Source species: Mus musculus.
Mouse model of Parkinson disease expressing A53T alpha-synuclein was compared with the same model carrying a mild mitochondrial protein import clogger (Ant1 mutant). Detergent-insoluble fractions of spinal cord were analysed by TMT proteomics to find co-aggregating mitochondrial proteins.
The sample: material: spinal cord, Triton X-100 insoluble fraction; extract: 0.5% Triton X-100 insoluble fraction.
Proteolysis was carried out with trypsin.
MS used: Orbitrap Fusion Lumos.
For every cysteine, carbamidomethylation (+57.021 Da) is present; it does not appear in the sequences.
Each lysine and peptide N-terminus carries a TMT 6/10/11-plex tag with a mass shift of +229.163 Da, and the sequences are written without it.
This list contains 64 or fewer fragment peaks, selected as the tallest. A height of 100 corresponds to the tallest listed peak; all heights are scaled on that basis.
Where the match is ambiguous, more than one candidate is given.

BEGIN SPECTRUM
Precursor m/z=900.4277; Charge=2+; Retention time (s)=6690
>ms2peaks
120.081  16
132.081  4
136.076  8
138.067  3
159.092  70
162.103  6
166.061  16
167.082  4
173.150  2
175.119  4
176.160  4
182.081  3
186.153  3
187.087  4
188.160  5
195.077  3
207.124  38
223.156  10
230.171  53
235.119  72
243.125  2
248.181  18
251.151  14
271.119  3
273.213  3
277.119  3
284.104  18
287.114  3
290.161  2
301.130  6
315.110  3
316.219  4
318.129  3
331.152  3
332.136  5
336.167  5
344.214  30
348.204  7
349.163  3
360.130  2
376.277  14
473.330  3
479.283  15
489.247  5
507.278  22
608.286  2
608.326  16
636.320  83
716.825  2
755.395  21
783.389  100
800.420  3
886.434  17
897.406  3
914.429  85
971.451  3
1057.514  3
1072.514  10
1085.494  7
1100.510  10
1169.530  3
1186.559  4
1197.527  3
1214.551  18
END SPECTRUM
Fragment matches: {"y1 +Y": 182.081, "y4 +HLG": 489.247, "b1 +N": 344.214, "b2 +Y": 507.278, "b3 +E": 636.320, "b4 +F": 783.389, "b5 +M": 914.429, "b6 +W": 1100.510, "b7 +N": 1214.551, "b5-NH3": 897.406, "b7-NH3": 1197.527, "a1": 316.219, "a2": 479.283, "a3": 608.326, "a4": 755.395, "a5": 886.434, "a6": 1072.514, "a7": 1186.559, "int(PH-CO)": 207.124, "int(HL-CO)": 223.156, "int(PH)": 235.119, "int(HL)": 251.151, "int(EF)": 277.119, "int(WN)": 301.130, "int(MW)": 318.129, "int(PHL)": 348.204, "int(NPH)": 349.163, "immonium F": 120.081, "immonium Y": 136.076, "immonium W": 159.092, "intact tag": 230.171}
Likeliest peptide: NYEFMWNPHLGY (0.99)
Monoisotopic mass: 1798.8340 Da | Mass error: +3.8 ppm | Bond coverage: 9 of 11 | From protein: Creatine kinase B-type (Ckb, Q04447) | Residues: 268-279 | Observed mass: 1798.841 Da | Specificity: one end was not made by the enzyme | Stretches of unproven order: H9-G11